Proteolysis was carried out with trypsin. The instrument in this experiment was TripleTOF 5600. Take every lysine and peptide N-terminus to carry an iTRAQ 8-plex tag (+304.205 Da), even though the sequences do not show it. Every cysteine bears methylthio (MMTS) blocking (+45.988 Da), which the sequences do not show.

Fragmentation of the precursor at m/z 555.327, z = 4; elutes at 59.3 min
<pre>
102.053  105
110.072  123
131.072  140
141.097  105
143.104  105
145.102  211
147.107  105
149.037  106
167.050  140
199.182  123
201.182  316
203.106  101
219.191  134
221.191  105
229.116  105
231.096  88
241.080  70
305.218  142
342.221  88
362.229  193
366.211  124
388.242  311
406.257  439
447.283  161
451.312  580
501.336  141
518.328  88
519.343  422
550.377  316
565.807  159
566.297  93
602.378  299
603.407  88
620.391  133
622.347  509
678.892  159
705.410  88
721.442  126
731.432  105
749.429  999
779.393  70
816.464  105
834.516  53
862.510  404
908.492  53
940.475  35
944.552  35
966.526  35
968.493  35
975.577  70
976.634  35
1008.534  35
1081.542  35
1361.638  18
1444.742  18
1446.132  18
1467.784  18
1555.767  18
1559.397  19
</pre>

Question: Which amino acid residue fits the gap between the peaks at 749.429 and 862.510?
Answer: The spacing comes out at 113.081. That corresponds to leucine or isoleucine (L/I), residue mass 113.084.

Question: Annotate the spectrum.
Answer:
y1 +K 451.312
y2 +V 550.377
y5 +QEH 944.552
y7 2+ +DA 565.807
y8 2+ +L 622.347
y9 2+ +I 678.892
b1 +T 406.257
b2 +L 519.343
b3 +T 620.391
b4 +E 749.429
b5 +L 862.510
b2-H2O 501.336
b3-H2O 602.378
b4-H2O 731.432
a5 834.516
internal-LD 229.116
internal-TE 231.096
Imm-H 110.072

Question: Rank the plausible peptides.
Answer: TLTELILDAQEHVK
Estimated probability: 0.99

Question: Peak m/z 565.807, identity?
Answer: mz=565.807; ion=y7 2+; description=the last 7 residues (DAQEHVK), charge 2+

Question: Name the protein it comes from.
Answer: Nucleolar transcription factor 1 (UBTF, P17480), residues 84 to 97.